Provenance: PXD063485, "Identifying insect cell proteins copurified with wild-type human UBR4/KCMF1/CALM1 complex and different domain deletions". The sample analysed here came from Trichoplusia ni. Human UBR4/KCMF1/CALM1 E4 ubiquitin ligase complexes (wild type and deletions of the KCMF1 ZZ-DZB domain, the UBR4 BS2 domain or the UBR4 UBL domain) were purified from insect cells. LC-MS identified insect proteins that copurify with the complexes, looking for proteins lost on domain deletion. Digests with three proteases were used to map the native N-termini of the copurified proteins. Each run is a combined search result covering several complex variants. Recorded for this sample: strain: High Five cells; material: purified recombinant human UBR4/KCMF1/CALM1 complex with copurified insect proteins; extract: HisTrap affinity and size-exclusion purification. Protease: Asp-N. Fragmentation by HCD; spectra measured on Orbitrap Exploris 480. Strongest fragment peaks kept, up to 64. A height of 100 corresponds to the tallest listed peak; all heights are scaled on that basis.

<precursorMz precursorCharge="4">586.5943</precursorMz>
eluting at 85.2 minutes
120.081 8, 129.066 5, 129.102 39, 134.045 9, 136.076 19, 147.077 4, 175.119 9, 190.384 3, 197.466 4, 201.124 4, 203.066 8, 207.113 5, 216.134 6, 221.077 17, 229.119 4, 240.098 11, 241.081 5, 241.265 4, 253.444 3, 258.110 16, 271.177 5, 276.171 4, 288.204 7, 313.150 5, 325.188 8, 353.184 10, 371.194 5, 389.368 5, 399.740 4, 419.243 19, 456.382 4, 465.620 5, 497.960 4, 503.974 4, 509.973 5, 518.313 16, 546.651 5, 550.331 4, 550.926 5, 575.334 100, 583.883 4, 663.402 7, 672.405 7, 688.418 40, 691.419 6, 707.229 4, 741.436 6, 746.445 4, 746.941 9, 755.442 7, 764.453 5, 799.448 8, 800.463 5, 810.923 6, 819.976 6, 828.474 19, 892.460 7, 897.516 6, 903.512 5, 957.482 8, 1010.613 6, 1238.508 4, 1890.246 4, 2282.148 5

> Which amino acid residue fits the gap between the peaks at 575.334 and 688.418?
The interval measures 113.084 and matches leucine or isoleucine (L/I), residue mass 113.084.

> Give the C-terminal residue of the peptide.
Arginine (R)

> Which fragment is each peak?
imm(F) 120.081 | y1 175.119 | b2-H2O 240.098 | b2-NH3 241.081 | b2 258.110 | y2-NH3 271.177 | int FK 276.171 | y2 288.204 | int PSQ 313.150 | b3-H2O 353.184 | b3 371.194 | y3 419.243 | b14+++ 509.973 | y4 518.313 | y5 575.334 | b12-H2O++ 663.402 | b12++ 672.405 | y6 688.418 | b6-H2O 741.436 | b14-H2O++ 755.442 | b14++ 764.453 | b7-NH3 799.448 | b15-NH3++ 819.976 | b15++ 828.474 | y8 903.512

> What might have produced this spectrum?
EQIFKLGKKGLTPSQIGVMLR [very strong]

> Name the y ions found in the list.
y1, y2, y3, y4, y5, y6 and y8.

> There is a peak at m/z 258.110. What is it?
Ion: b2. m/z: 258.110. Corresponds to the first 2 residues (EQ), charge 1+.